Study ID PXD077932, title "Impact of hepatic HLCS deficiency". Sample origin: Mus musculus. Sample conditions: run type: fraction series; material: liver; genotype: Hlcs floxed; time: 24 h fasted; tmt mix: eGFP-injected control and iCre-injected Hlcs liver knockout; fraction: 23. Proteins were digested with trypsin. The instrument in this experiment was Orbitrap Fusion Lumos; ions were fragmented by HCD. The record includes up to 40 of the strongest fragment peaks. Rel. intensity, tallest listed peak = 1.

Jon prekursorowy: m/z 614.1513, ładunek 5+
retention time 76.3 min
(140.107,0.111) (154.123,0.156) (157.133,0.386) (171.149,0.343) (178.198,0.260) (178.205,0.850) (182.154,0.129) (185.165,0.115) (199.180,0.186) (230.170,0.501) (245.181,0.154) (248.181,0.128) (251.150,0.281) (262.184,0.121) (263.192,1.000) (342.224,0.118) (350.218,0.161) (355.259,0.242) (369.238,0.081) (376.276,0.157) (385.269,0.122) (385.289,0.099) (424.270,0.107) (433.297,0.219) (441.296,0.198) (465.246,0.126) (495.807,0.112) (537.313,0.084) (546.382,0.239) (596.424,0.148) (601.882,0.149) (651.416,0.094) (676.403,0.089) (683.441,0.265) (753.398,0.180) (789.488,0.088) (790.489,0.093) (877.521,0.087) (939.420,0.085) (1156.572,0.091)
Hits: {"LHVDPENFRLLGNM[Oxidation]IVIVLGHHLGK[TMT6plex]": "near certain"}
Elemental formula: C137[13C]4H229N38[15N]O35S; Precursor error: +1.2 ppm; Matched intensity: 33%; Backbone bonds with an ion: 12 of 24; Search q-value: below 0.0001
What each peak is: {"230.170": "intact tag", "251.150": "b2", "342.224": "y4(2+)", "350.218": "b3", "376.276": "y1", "433.297": "y2", "465.246": "b4", "495.807": "y7(2+)", "546.382": "y3", "601.882": "y9(2+)", "651.416": "y10(2+)", "683.441": "y4", "753.398": "b13(2+)", "877.521": "y6"}